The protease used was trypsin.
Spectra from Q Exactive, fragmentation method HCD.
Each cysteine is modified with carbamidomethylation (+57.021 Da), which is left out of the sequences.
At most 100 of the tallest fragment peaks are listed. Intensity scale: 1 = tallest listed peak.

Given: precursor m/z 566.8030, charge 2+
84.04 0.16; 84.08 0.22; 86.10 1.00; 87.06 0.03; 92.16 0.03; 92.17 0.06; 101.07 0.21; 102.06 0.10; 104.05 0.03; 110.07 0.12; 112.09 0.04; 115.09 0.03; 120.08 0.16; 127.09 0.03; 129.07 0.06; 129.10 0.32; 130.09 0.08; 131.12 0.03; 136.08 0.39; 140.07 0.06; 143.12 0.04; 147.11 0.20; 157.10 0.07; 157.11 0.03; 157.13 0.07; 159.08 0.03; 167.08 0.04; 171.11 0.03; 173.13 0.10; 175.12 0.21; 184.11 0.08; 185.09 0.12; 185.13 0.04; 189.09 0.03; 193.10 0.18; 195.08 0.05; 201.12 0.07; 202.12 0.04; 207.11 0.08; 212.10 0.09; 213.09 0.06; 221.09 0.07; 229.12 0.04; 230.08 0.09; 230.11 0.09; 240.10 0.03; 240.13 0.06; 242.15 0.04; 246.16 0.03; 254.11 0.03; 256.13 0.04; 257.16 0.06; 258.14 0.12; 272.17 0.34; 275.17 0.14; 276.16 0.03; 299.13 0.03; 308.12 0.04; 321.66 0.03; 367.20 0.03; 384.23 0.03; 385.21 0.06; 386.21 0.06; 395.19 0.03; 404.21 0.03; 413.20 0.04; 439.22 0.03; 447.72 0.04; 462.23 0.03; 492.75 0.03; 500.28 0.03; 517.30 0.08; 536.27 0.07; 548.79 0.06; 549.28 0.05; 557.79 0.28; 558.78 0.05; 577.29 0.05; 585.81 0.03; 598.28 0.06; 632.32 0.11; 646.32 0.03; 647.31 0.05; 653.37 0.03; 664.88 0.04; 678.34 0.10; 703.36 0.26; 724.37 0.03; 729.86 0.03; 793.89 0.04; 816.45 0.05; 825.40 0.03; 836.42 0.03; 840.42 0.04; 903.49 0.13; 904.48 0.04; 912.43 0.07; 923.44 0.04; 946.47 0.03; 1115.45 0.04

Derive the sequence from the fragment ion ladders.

In neutral form, the 2+ precursor at m/z 566.8030 has a mass of 1131.591 Da.

y series, reading in from the C-terminus, initial value water plus a proton (19.018):
y1 147.11: +128.09 = K
y2 275.17: +128.06 = Q
y3 404.21: +129.04 = E
y4 517.30: +113.09 = L/I
y5 632.32: +115.02 = D
y6 703.36: +71.04 = A
y7 816.45: +113.09 = L/I
y8 903.49: +87.04 = S
From: last y ion; to: whole peptide (MH+); difference: 229.11 = maybe Q + T; order not shown

Combined: <229.11>SLADLEQK. These steps give only the mass of each gap. Mass does not tell L from I, so L stands for either.

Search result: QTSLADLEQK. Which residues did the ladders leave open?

Gap 229.11 -> QT (229.106)
Whole peptide: calculated 1131.577 Da, measured 1131.591.

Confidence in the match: high
Fragment assignments: 84.04 (imm. E-H2O), 84.08 (imm. K-NH3), 86.10 (imm. L/I), 101.07 (a1), 102.06 (imm. E), 129.10 (y1-H2O), 130.09 (y1-NH3), 147.11 (y1), 202.12 (a2), 212.10 (b2-H2O), 213.09 (b2-NH3), 230.11 (b2), 257.16 (y2-H2O), 258.14 (y2-NH3), 275.17 (y2), 299.13 (b3-H2O), 386.21 (y3-H2O), 404.21 (y3), 413.20 (b4-NH3), 500.28 (y4-NH3), 517.30 (y4), 557.79 (prec-H2O++), 598.28 (b6-H2O), 632.32 (y5), 703.36 (y6), 816.45 (y7), 840.42 (b8-H2O), 903.49 (y8)